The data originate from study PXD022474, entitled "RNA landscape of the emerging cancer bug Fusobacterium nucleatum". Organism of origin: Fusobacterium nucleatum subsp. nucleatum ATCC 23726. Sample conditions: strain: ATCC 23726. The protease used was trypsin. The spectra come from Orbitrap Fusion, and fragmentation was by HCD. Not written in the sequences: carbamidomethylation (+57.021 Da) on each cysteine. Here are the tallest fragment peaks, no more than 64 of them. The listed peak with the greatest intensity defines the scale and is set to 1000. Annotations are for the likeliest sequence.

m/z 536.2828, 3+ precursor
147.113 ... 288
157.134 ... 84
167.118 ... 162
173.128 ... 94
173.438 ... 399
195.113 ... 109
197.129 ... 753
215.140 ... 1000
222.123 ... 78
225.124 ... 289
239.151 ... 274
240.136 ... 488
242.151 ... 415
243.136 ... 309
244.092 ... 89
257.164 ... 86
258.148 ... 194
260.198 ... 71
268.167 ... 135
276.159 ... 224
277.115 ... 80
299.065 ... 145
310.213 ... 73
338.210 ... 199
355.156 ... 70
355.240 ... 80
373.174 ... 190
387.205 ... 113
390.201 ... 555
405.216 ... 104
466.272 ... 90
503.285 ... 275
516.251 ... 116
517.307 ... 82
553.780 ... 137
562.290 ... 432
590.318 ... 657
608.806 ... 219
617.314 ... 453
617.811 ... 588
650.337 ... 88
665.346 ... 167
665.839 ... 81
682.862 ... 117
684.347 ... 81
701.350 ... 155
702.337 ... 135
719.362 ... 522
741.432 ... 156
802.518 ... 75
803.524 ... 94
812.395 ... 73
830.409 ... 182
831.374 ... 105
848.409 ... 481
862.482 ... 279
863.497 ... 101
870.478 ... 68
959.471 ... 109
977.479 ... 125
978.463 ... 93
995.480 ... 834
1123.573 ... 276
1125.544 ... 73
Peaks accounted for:
147.11 → y1
276.16 → y2
390.20 → y3
503.29 → y4
590.32 → y5
719.36 → y6
848.41 → y7
995.48 → y8
1123.57 → y9
562.29 → y9(2+)
682.86 → y11(2+)
243.14 → b2
258.15 → y2-H2O
373.17 → y3-NH3
701.35 → y6-H2O
702.34 → y6-NH3
831.37 → y7-NH3
977.48 → y8-H2O
978.46 → y8-NH3
553.78 → y9-NH3(2+)
617.31 → y10-H2O(2+)
617.81 → y10-NH3(2+)
225.12 → b2-H2O
338.21 → b3-H2O
466.27 → b4-H2O
741.43 → b6-H2O
870.48 → b7-H2O
215.14 → a2
242.15 → int(LQ)
257.16 → int(QK)
387.21 → int(KFE-H2O)
405.22 → int(KFE)
Hits:
#1 ELLQKFEESLNEK | confident, 99%
Molecular formula: C71H115N17O25
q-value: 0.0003
Organism: Fusobacterium nucleatum